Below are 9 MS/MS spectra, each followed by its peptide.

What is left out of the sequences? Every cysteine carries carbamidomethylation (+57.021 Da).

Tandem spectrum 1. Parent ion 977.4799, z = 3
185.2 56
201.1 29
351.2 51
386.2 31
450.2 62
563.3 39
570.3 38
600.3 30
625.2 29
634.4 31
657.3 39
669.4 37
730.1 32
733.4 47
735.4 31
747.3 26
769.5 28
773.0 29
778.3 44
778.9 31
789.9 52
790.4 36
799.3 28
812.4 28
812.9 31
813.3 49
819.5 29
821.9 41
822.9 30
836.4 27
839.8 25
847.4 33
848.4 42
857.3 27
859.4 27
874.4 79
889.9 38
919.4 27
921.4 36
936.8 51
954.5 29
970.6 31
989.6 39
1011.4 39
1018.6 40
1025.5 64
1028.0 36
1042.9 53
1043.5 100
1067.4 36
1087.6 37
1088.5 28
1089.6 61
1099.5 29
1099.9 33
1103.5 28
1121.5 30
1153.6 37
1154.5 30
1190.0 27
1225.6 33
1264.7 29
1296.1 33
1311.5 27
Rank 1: LVEM[+15.9949]HADSREEIESAQAGDIVAIVGM[+15.9949]K 99%
Precursor mass error: +0.6 ppm | Cleavages seen: 14 of 26 | Precursor neutral mass: 2929.418 Da
Peak assignments: 185.2 [a2] | 351.2 [y3] | 450.2 [y4] | 563.3 [y5] | 634.4 [y6] | 657.3 [b11(2+) or b18(3+)] | 733.4 [y7] | 769.5 [b13-H2O(2+) or y22(3+)] | 778.3 [b13(2+)] | 790.4 [b22(3+)] | 812.4 [b7] | 821.9 [b14(2+)] | 857.3 [b15(2+)] | 874.4 [y17(2+)] | 921.4 [b16(2+)] | 1018.6 [y10] | 1043.5 [b19(2+)] | 1089.6 [y11] | 1099.9 [b20(2+)] | 1153.6 [y22(2+)]

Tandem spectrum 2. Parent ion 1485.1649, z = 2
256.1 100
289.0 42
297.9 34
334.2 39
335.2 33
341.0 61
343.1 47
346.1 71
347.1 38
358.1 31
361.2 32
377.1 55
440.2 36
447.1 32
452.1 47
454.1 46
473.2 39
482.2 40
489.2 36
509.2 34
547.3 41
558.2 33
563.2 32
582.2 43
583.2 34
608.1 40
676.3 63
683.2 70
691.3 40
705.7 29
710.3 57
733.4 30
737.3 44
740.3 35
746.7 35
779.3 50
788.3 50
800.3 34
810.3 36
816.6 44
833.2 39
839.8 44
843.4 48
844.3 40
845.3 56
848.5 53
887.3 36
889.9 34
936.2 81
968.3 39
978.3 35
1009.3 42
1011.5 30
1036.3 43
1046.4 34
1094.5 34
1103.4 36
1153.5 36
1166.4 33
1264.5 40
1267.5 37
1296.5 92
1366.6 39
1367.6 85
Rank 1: KMSVTEGDCSSLASECAGYFDTVIAAIS 90%
Precursor mass error: +0.4 ppm | Cleavages seen: 6 of 27 | Precursor neutral mass: 2968.315 Da
Peak assignments: 361.2 [y4] | 547.3 [b5] | 676.3 [b6] | 733.4 [b7] | 848.5 [b8] | 1366.6 [b13]

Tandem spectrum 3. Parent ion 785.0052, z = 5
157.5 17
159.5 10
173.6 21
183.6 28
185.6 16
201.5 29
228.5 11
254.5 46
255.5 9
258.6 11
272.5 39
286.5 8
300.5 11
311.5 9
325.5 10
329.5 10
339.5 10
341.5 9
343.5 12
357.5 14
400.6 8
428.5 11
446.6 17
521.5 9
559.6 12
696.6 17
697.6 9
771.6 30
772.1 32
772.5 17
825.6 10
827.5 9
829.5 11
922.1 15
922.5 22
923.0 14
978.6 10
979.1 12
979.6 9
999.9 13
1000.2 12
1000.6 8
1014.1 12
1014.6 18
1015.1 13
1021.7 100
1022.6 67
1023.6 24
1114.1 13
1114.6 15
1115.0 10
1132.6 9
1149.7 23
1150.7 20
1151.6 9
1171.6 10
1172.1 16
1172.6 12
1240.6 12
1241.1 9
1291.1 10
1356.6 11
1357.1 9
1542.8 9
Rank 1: LSALAEAGVIWVMTHDSIALGEDGPTHQPVEHIASLR 99%
Precursor mass error: +0.1 ppm | Cleavages seen: 15 of 36 | Precursor neutral mass: 3919.990 Da
Peak assignments: 159.5 [immonium W] | 201.5 [b2] | 254.5 [b3-H2O] | 272.5 [b3] | 428.5 [y4-H2O or a5] | 446.6 [y4] | 559.6 [y5] | 696.6 [y6] | 697.6 [y6 13C] | 771.6 [y14(2+)] | 825.6 [y7] | 827.5 [y23(3+)] | 978.6 [y18(2+)] | 1014.1 [y19(2+)] | 1021.7 [y9] | 1022.6 [y9 13C] | 1149.7 [y10] | 1150.7 [y10 13C] | 1172.1 [y22(2+)] | 1240.6 [y23(2+)] | 1291.1 [y24(2+)] | 1356.6 [y25(2+)]

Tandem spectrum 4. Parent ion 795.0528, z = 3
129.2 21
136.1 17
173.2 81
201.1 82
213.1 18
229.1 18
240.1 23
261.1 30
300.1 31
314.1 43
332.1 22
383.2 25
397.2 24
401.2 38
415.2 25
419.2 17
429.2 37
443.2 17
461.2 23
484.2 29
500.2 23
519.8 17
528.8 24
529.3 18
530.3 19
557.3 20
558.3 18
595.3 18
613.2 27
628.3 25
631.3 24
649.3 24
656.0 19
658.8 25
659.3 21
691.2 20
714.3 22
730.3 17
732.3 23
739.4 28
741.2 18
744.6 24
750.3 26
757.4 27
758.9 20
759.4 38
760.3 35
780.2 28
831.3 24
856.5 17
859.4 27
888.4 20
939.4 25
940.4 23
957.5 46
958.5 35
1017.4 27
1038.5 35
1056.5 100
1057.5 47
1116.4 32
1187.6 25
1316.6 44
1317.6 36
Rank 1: SLVEKPESSVMEVTSETTETVT 90%
Precursor mass error: +0.3 ppm | Cleavages seen: 10 of 21 | Precursor neutral mass: 2382.137 Da
Peak assignments: 173.2 [a2] | 201.1 [b2] | 300.1 [b3] | 401.2 [a4] | 429.2 [b4] | 528.8 [b10(2+)] | 557.3 [b5] | 658.8 [b12(2+)] | 750.3 [b14-NH3(2+) or b14-H2O(2+)] | 758.9 [b14(2+)] | 780.2 [y7] | 939.4 [b9-H2O] | 957.5 [b9] | 958.5 [b9 13C] | 1038.5 [b10-H2O] | 1056.5 [b10] | 1057.5 [b10 13C] | 1187.6 [b11] | 1316.6 [b12] | 1317.6 [b12 13C]

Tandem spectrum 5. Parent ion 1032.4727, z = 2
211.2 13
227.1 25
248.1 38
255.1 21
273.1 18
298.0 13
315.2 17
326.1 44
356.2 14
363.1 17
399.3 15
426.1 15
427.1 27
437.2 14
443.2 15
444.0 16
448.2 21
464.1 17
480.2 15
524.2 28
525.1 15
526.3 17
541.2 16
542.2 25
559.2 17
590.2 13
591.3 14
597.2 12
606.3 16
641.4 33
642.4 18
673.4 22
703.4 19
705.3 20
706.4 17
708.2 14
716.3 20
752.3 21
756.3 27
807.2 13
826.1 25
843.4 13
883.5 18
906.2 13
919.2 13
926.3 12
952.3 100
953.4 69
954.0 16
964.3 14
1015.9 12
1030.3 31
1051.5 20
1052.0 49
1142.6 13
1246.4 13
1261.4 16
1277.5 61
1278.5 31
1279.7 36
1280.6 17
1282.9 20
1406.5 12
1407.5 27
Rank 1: ANSASQVEPEVPVDDYDTK 99%
Precursor mass error: -1.1 ppm | Cleavages seen: 11 of 18 | Precursor neutral mass: 2062.931 Da
Peak assignments: 248.1 [y2] | 255.1 [b3-H2O] | 273.1 [b3] | 326.1 [b4-H2O] | 363.1 [y3] | 526.3 [y4] | 541.2 [b6-H2O] | 542.2 [b6-NH3] | 559.2 [b6] | 641.4 [y5] | 756.3 [y6] | 952.3 [y8] | 953.4 [y8 13C] | 1051.5 [y9] | 1277.5 [y11] | 1278.5 [y11 13C] | 1406.5 [y12]

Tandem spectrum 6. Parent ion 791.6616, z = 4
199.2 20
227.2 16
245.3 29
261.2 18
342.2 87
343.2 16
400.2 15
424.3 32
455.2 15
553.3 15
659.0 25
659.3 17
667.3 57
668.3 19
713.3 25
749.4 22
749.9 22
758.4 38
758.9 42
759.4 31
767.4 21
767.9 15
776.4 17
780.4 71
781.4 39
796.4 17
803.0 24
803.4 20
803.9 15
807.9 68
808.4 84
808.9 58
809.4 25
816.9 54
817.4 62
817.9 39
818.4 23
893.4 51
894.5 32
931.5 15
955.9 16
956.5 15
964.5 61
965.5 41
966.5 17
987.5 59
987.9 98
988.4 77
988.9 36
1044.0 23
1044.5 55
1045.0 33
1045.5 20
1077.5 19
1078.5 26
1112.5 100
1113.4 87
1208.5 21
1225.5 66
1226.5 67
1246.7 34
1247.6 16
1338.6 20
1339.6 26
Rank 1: RLPNTHLVM[+15.9949]HGSSSVPEDLLAIINEYGGK 99%
Precursor mass error: +1.3 ppm | Cleavages seen: 13 of 28 | Precursor neutral mass: 3162.617 Da
Peak assignments: 261.2 [y3] | 424.3 [y4] | 553.3 [y5] | 659.0 [b18(3+)] | 667.3 [y6] | 668.3 [y6 13C] | 767.4 [b14(2+)] | 780.4 [y7] | 781.4 [y7 13C] | 816.9 [b15(2+)] | 893.4 [y8] | 894.5 [y8 13C] | 931.5 [b8] | 964.5 [y9] | 965.5 [y9 13C] | 987.5 [b18(2+)] | 1044.5 [b19(2+)] | 1077.5 [y10] | 1078.5 [b9]

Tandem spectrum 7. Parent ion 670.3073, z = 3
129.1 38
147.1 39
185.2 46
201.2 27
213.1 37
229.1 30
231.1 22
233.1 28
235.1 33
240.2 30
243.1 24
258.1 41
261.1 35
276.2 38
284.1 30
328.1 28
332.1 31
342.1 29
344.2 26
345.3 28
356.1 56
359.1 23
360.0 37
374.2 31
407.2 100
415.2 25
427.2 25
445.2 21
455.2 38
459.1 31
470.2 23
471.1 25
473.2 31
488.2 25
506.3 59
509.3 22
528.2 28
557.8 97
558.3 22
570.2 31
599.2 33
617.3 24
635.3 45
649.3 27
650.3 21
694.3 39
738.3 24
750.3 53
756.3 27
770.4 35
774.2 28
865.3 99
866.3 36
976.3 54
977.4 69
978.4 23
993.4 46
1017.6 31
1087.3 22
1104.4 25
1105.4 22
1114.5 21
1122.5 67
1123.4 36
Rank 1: EMLVETAIEQDDEVMEK 99%
Precursor mass error: -0.8 ppm | Cleavages seen: 13 of 16 | Precursor neutral mass: 2007.900 Da
Peak assignments: 129.1 [y1-H2O] | 147.1 [y1] | 233.1 [a2] | 243.1 [b2-H2O] | 261.1 [b2] | 276.2 [y2] | 356.1 [b3-H2O] | 374.2 [b3] | 407.2 [y3] | 455.2 [b4-H2O] | 473.2 [b4] | 488.2 [y8-H2O(2+) or y4-H2O] | 506.3 [y4] | 617.3 [y5-H2O] | 635.3 [y5] | 750.3 [y6] | 756.3 [b7-H2O] | 774.2 [b7] | 865.3 [y7] | 866.3 [y7 13C] | 993.4 [y8] | 1122.5 [y9] | 1123.4 [y9 13C]

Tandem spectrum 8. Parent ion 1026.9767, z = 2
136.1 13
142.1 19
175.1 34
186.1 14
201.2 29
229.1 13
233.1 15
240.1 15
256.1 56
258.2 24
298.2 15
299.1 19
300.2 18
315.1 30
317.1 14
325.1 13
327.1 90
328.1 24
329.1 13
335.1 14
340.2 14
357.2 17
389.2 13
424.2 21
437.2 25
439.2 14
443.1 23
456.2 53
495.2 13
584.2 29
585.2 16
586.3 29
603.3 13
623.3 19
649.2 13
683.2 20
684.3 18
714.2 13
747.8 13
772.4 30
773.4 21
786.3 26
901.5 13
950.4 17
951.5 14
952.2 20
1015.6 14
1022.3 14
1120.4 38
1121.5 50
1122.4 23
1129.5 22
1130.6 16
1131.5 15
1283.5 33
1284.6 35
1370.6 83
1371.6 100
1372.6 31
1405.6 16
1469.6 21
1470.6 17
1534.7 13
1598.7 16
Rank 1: [+42.0106]-VNAEQVSYGNYYWYVR 99%
Precursor mass error: +0.5 ppm | Cleavages seen: 12 of 15 | Precursor neutral mass: 2051.939 Da
Peak assignments: 136.1 [immonium Y] | 142.1 [b1] | 175.1 [y1] | 256.1 [b2] | 299.1 [a3] | 327.1 [b3] | 437.2 [y3] | 439.2 [b4-NH3] | 456.2 [b4] | 584.2 [b5] | 623.3 [y4] | 683.2 [b6] | 786.3 [y5] | 1120.4 [y8] | 1283.5 [y9] | 1370.6 [y10] | 1469.6 [y11] | 1470.6 [y11 13C] | 1598.7 [b13-H2O]

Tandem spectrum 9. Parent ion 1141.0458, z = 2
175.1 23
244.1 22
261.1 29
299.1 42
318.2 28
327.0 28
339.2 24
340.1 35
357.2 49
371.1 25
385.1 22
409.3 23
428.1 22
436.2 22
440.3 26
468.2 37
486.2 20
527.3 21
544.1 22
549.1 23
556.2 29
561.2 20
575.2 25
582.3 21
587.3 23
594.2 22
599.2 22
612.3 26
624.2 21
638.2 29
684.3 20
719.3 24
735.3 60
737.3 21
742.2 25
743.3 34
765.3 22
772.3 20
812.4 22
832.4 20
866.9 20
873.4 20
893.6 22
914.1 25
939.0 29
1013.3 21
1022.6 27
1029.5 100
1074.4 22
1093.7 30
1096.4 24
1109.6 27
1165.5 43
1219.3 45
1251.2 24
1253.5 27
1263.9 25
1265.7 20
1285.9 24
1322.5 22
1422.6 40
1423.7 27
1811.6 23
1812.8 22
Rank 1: QDLIEMEGTVTESLPNAMFR 90%
Precursor mass error: +0.2 ppm | Cleavages seen: 8 of 19 | Precursor neutral mass: 2280.077 Da
Peak assignments: 175.1 [y1] | 244.1 [b2] | 339.2 [b3-H2O] | 340.1 [b3-NH3] | 357.2 [b3] | 436.2 [y3-NH3] | 582.3 [b5-NH3] | 599.2 [b5] | 638.2 [y5] | 735.3 [y6] | 1165.5 [y10] | 1422.6 [y13] | 1423.7 [y13 13C]

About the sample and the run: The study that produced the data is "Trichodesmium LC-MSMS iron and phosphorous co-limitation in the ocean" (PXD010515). Derived from Trichodesmium erythraeum IMS101. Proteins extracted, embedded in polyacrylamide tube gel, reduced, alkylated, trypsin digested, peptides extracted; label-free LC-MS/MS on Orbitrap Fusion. The sample: strain: IMS101. Protein digestion was performed with trypsin. Run on Orbitrap Fusion. Expect fragment mass errors of up to 0.5 m/z.